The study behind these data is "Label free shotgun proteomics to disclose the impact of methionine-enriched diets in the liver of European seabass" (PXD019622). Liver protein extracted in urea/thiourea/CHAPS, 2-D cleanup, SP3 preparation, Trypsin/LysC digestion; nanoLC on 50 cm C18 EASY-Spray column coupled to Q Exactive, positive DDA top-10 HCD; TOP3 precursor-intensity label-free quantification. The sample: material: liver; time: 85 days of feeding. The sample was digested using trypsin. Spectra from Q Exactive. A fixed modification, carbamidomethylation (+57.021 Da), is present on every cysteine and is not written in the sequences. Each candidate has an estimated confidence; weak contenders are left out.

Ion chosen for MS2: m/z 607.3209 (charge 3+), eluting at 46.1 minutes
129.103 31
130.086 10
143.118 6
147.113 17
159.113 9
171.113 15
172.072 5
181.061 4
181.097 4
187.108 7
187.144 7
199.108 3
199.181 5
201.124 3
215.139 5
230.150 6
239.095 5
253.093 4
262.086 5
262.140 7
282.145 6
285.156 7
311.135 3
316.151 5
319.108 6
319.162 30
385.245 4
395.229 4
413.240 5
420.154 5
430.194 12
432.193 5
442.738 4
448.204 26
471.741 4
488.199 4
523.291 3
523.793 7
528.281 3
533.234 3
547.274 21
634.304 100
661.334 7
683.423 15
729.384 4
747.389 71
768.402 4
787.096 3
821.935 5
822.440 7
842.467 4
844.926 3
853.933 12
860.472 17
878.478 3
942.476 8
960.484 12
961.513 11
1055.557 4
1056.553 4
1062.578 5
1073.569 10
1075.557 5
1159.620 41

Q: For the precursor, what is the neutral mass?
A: The neutral mass is 1818.941 Da, from (m/z − 1.00728) × 3.

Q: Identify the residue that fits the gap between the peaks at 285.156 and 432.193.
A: The gap is 147.037, which matches methionine (M) with oxidation, residue mass 147.035.

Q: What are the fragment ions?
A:
| m/z | ion |
|---|---|
| 147.113 | y1+ |
| 262.140 | y2+ |
| 319.162 | y3+ |
| 448.204 | y4+ |
| 547.274 | y5+ |
| 634.304 | y6+ |
| 747.389 | y7+ |
| 860.472 | y8+ |
| 961.513 | y9+ |
| 1062.578 | y10+ |
| 1159.620 | y11+ |
| 768.402 | y14++ |
| 853.933 | y16++ |
| 171.113 | b2+ |
| 285.156 | b3+ |
| 432.193 | b4+ |
| 533.234 | b5+ |
| 661.334 | b6+ |
| 960.484 | b9+ |
| 1073.569 | b10+ |
| 129.103 | y1-H2O+ |
| 130.086 | y1-NH3+ |
| 430.194 | y4-H2O+ |
| 729.384 | y7-H2O+ |
| 842.467 | y8-H2O+ |
| 821.935 | y16-CH4SO++ |
| 844.926 | y16-H2O++ |
| 942.476 | b9-H2O+ |
| 471.741 | b9-H2O++ |
| 1055.557 | b10-H2O+ |
| 528.281 | b10-H2O++ |
| 143.118 | a2+ |
| 159.113 | int. SV-CO |
| 172.072 | int. GN |
| 181.097 | int. PT-H2O |
| 187.108 | int. SV |
| 187.144 | int. TI-CO |
| 199.108 | int. PT |
| 201.124 | int. IS |
| 215.139 | int. TI |
| 230.150 | int. TK |
| 262.086 | int. NM(+15.99) |
| 316.151 | int. SVE |
| 319.108 | int. GNM(+15.99) |
| 413.240 | int. PTTI |
| 420.154 | int. GNM(+15.99)T |
| 822.440 | y16-CH4SO++ isotope |
| 1056.553 | b10-H2O+ isotope |

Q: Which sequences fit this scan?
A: {"IGNM(+15.99)TKPTTIISVEGDK": 0.99}

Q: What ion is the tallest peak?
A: The peak at m/z 634.304 comes from y6+, that is, the last 6 residues (SVEGDK), charge 1+.

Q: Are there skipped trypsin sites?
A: Zero.

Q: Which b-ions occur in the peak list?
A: b2, b3, b4, b5, b6, b9 and b10.

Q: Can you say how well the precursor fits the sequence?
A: Error +0.6 ppm vs. calculated m/z 607.3205.